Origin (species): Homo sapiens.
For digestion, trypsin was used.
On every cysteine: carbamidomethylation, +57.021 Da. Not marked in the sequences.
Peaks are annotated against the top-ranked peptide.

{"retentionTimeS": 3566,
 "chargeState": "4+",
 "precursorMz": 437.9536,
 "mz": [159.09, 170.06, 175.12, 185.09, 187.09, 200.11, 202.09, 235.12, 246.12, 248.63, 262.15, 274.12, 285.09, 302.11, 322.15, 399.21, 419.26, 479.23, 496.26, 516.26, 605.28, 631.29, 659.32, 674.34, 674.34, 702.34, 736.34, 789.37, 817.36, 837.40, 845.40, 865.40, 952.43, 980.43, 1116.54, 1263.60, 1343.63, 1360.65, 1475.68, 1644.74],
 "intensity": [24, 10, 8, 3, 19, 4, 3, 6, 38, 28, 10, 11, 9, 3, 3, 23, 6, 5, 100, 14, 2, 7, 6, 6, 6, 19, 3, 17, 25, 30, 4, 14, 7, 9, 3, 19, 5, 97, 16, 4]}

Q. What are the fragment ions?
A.
  175.12 y1 +R
  262.15 y2 +S
  399.21 y3 +H
  200.11 y3++
  496.26 y4 +P
  248.63 y4++
  659.32 y5 +Y
  845.40 y6 +W
  1116.54 y8 +RD
  1263.60 y9 +F
  1360.65 y10 +P
  1475.68 y11 +D
  274.12 b2 +SW
  789.37 b6
  479.23 y4-NH3
  1343.63 y10-NH3
  1644.74 y12-NH3
  246.12 a2
  235.12 int. PH
  302.11 int. WD
  322.15 int. PHS
  516.26 int. DPFR
  605.28 int. FRDW
  702.34 int. PFRDW
  865.40 int. PFRDWY
  159.09 imm W

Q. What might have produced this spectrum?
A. SWDPFRDWYPHSR (confidence 98%)